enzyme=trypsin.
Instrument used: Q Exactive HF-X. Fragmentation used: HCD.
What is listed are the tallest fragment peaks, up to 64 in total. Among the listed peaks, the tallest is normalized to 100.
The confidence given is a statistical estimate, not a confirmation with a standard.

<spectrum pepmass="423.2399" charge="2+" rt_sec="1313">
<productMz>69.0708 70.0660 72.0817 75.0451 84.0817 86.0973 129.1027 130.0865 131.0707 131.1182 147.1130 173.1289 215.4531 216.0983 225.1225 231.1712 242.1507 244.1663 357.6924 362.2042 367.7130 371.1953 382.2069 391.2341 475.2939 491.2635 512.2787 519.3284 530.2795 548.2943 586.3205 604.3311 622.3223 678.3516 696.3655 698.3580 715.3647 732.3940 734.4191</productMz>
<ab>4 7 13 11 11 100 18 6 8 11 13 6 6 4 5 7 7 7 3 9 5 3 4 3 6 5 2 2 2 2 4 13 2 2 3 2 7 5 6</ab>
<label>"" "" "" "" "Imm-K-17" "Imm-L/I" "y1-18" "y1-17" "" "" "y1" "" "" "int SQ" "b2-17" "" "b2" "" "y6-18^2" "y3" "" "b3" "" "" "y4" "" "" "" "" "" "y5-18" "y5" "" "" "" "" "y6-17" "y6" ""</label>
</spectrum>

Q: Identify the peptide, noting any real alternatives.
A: IQELSQK 98%

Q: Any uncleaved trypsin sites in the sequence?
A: It has none.

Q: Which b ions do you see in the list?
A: b2 and b3.

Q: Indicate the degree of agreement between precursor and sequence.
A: From the calculated m/z, 423.2400, an error of -0.2 ppm follows.